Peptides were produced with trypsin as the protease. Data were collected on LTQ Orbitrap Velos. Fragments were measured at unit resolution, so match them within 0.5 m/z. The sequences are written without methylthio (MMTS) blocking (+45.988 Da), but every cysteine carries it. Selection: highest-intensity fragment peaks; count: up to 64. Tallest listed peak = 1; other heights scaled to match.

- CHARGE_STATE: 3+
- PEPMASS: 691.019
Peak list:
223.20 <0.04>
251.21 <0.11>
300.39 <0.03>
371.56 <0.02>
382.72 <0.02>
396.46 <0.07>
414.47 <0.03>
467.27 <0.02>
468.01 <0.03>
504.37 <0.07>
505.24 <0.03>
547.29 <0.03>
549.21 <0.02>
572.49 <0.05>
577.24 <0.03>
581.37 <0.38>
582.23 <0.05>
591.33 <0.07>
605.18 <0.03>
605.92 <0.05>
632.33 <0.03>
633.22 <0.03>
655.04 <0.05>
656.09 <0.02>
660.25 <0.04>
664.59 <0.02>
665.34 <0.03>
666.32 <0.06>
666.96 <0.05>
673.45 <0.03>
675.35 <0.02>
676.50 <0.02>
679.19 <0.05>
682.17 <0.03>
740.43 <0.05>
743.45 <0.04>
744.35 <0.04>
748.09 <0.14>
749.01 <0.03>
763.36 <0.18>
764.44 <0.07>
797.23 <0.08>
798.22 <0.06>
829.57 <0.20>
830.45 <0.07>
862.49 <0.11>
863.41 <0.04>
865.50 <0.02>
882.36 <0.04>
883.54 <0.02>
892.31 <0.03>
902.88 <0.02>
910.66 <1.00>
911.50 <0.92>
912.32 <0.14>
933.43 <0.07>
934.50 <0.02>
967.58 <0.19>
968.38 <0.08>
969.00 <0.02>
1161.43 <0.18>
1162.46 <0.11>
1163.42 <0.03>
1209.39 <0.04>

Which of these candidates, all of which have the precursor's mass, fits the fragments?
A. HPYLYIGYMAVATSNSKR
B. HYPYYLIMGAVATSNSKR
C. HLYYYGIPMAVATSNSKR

Final answer: C, HLYYYGIPMAVATSNSKR.

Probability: 99%
Peak annotations: 223.20 -> a2, 251.21 -> b2, 577.24 -> b4, 581.37 -> y11^2, 591.33 -> y5, 655.04 -> b11^2, 666.32 -> y13^2, 675.35 -> y6-NH3, 740.43 -> b5, 748.09 -> y14^2, 763.36 -> y7, 764.44 -> y7 isotope, 797.23 -> b6, 829.57 -> y15^2, 862.49 -> y8, 863.41 -> y8 isotope, 910.66 -> b7 or y16^2, 933.43 -> y9, 934.50 -> y9 isotope, 967.58 -> y17^2, 1161.43 -> y11, 1162.46 -> y11 isotope